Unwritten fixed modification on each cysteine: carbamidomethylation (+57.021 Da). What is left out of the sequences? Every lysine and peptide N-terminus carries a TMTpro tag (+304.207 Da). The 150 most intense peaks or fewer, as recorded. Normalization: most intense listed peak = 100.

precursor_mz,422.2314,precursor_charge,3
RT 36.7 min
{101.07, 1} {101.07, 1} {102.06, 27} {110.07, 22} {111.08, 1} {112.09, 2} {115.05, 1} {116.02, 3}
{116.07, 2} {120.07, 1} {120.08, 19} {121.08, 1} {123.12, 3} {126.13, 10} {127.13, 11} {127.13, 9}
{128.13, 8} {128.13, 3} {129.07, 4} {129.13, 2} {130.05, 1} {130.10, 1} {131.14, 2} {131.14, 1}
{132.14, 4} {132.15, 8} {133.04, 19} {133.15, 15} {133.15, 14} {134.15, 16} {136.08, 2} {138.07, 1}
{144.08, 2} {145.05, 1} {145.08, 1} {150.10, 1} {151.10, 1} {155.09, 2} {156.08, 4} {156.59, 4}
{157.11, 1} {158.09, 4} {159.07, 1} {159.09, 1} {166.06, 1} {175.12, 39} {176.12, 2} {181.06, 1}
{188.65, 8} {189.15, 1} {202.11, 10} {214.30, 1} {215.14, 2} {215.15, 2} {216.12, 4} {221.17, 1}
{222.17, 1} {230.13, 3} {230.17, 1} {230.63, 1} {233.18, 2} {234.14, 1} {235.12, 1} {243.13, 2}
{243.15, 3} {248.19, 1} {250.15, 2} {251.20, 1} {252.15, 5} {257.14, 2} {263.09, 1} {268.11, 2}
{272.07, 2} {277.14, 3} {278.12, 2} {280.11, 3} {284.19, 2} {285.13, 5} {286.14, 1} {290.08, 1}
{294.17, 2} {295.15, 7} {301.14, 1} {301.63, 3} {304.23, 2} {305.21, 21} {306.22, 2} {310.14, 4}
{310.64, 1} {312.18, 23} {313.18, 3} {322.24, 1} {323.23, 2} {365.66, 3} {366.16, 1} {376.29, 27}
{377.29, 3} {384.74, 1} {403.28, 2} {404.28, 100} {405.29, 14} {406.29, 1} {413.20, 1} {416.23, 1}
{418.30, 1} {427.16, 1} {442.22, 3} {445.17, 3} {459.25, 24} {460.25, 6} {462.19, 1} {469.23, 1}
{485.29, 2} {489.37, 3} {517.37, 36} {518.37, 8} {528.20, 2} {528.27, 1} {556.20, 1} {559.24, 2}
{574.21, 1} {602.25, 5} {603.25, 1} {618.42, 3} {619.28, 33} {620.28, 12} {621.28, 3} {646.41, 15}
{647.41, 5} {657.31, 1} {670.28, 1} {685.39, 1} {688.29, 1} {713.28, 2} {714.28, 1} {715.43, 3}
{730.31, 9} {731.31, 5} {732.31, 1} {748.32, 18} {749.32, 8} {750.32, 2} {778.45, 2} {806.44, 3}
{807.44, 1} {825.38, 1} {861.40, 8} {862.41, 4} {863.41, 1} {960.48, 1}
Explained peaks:
y1 175.12
y2 312.18
y2++ 156.59
y3 459.25
y3++ 230.13
y4 619.28
y4++ 310.14
y5 748.32
y6 861.40
b1 404.28
b2 517.37
b3 646.41
b4 806.44
y1-H2O 157.11
y1-NH3 158.09
y2-H2O 294.17
y2-NH3 295.15
y3-NH3 442.22
y4-NH3 602.25
y4-NH3++ 301.63
y5-H2O 730.31
y5-H2O++ 365.66
a1 376.29
a2 489.37
a3 618.42
a4 778.45
parent-H2O+++ 416.23
internal-LE-CO 215.14
internal-LE 243.13
internal-FH-CO 257.14
internal-EC-H2O 272.07
internal-FH 285.13
internal-EC 290.08
internal-CFH 445.17
internal-ECFH 574.21
Imm-E 102.06
Imm-H 110.07
Imm-R-NH3 112.09
Imm-F 120.08
Imm-C(cam) 133.04
tag ion 305.21
tag reporter 126.13
tag reporter 127.13
tag reporter 127.13
tag reporter 128.13
tag reporter 128.13
tag reporter 129.13
tag reporter 131.14
tag reporter 131.14
tag reporter 132.14
tag reporter 132.15
tag reporter 133.15
tag reporter 133.15
tag reporter 134.15
Imm-H isotope 111.08
Imm-F isotope 121.08
y1 isotope 176.12
y3++ isotope 230.63
internal-FH isotope 286.14
tag ion isotope 306.22
y4++ isotope 310.64
y2 isotope 313.18
y5-H2O++ isotope 366.16
a1 isotope 377.29
b1 isotope 405.29
b1 2nd isotope 406.29
y3 isotope 460.25
b2 isotope 518.37
y4-NH3 isotope 603.25
y4 isotope 620.28
y4 2nd isotope 621.28
b3 isotope 647.41
y5-H2O isotope 731.31
y5-H2O 2nd isotope 732.31
y5 isotope 749.32
y5 2nd isotope 750.32
b4 isotope 807.44
y6 isotope 862.41
y6 2nd isotope 863.41
Matches:
  VLECFHR 99%
Formula: C50[13C]7H90N14[15N]2O14S
Mass error: +0.4 ppm
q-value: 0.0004
Organism: Homo sapiens
Order not fixed by the main ion series: none

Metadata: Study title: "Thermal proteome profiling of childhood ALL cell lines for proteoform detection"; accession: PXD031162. Origin (species): Homo sapiens. Sample conditions: material: cells; health: childhood B cell precursor acute lymphoblastic leukemia; extract: soluble protein after heat treatment; fraction: 55. Enzymatic digestion was performed using trypsin. Instrument: Q Exactive HF, HCD.